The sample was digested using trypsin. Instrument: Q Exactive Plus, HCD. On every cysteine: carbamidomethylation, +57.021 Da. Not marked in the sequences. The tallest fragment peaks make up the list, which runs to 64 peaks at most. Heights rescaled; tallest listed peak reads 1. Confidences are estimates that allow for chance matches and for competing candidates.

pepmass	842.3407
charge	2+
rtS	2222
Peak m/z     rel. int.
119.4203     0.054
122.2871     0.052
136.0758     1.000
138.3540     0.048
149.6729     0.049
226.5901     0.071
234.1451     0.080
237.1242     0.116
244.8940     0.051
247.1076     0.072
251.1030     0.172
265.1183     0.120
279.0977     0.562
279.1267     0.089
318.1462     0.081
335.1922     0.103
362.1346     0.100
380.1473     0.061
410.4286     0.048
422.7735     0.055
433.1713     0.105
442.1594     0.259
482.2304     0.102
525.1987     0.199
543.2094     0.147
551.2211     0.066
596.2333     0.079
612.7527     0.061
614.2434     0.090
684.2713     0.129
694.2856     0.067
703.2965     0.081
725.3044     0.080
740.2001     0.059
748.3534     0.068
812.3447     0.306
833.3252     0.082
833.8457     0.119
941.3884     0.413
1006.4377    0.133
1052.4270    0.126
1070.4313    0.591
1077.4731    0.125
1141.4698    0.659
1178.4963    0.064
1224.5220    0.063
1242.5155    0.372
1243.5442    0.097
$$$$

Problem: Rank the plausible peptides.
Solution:
1. YDYTAEESNEM[+15.9949]TSK - 0.99

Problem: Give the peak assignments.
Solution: y(2) at 234.1451; y(3) at 335.1922; y(4) at 482.2304; y(7) at 812.3447; y(8) at 941.3884; y(9) at 1070.4313; y(10) at 1141.4698; y(11) at 1242.5155; y(12)²⁺ at 703.2965; b(2) at 279.0977; b(3) at 442.1594; b(4) at 543.2094; b(5) at 614.2434; y(9)-CH4SO at 1006.4377; y(9)-H2O at 1052.4270; y(10)-CH4SO at 1077.4731; y(11)-H2O²⁺ at 612.7527; y(12)-H2O²⁺ at 694.2856; b(4)-H2O at 525.1987; b(5)-H2O at 596.2333; a(2) at 251.1030; parent-H2O²⁺ at 833.3252; YT-CO internal at 237.1242; YT-H2O internal at 247.1076; YT internal at 265.1183; DYT-H2O internal at 362.1346; DYT internal at 380.1473; imm. Y at 136.0758

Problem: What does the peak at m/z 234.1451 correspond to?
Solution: It is y(2) at m/z 234.1451: the last 2 residues (SK), charge 1+.

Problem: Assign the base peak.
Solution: mz=136.0758; ion=imm. Y; description=the immonium ion of tyrosine

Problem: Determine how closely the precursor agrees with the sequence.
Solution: The mass error is +3.0 ppm, as the calculated m/z is 842.3382.